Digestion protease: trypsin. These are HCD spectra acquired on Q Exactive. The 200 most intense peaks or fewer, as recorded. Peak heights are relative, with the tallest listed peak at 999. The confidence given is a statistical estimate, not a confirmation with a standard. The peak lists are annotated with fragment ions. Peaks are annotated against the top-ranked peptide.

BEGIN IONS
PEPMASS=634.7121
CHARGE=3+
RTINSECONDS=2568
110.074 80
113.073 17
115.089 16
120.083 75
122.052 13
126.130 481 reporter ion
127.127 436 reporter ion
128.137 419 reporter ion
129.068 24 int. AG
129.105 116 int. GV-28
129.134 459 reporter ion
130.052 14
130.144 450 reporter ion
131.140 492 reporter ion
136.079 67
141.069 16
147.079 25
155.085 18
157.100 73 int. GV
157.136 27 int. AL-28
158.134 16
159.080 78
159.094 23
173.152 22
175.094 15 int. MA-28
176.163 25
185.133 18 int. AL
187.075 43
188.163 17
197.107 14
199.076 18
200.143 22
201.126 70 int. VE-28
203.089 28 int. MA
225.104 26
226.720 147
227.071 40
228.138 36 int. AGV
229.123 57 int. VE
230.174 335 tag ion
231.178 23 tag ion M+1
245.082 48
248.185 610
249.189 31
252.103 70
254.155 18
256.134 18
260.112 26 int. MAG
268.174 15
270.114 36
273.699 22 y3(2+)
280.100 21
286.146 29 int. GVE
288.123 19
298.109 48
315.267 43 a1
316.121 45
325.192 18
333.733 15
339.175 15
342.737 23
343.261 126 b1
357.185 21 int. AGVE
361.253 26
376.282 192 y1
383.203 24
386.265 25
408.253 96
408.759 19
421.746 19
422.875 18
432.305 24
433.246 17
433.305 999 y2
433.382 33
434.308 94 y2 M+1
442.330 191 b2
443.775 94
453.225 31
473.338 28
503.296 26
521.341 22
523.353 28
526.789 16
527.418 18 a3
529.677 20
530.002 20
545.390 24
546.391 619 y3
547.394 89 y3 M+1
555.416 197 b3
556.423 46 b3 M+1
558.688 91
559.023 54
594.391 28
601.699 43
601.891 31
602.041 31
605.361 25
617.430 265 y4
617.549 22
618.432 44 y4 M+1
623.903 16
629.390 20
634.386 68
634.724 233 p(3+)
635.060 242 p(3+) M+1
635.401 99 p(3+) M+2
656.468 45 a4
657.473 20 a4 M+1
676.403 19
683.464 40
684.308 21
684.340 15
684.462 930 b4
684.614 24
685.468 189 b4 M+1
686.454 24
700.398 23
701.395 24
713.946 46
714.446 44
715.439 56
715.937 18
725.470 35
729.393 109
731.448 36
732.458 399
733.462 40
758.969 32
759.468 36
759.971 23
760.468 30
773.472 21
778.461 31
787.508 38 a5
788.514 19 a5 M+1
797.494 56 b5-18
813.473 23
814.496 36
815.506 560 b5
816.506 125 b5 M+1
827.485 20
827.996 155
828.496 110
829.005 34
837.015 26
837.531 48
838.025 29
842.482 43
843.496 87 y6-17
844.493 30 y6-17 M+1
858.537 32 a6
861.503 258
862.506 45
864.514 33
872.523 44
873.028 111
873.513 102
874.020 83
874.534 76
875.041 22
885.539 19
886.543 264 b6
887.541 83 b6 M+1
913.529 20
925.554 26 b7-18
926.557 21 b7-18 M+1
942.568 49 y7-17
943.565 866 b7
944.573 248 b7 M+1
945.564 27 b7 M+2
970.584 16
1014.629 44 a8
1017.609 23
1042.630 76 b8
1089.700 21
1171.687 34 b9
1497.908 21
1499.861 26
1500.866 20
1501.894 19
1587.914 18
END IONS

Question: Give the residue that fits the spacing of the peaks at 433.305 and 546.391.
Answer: Observed difference: 113.086. Matching residue: leucine or isoleucine (L/I). Residue mass: 113.084.

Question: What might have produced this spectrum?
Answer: [+229.1629]-IVLEMAGVENALGK[+229.1629] 0.99

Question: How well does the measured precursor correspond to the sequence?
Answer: +4.4 ppm, based on a calculated m/z of 634.7093.

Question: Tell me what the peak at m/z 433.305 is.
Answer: Peak m/z 433.305 -> y2: the last 2 residues (GK), charge 1+.